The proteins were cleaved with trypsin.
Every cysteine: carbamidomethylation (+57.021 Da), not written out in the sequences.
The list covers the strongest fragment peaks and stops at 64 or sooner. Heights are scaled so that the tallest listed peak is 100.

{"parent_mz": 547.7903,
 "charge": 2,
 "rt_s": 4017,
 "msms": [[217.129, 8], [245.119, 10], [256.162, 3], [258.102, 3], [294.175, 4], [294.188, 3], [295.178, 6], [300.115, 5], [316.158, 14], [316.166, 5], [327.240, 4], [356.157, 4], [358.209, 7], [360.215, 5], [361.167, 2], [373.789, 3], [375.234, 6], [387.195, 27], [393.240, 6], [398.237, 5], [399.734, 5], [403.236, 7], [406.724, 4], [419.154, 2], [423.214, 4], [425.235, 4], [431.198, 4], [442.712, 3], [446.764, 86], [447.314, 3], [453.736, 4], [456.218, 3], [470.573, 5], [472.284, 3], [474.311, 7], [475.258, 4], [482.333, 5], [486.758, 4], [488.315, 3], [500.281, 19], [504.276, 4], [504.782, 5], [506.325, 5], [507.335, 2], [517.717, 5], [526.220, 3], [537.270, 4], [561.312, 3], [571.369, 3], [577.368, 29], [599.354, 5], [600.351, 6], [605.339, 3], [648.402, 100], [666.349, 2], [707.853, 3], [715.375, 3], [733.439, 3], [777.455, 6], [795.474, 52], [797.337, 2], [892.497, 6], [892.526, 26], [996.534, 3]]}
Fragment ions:
y6: 648.402
y8^2: 446.764
y7: 795.474
y5: 577.368
y8: 892.526
internal PFAAL: 500.281
y3: 393.240
y3-H2O: 375.234
b3: 300.115
y7^2: 398.237
y4: 506.325
y2: 294.175
y9^2: 504.276
internal AAL: 256.162
y4-H2O: 488.315
Top candidate: SDPFAALVFK (prob. 99%)
Calculated monoisotopic mass: 1093.5808 Da
Error: -13.5 ppm
Cleavages seen: 8 of 9
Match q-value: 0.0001
Order not shown by the fragments: F9-K10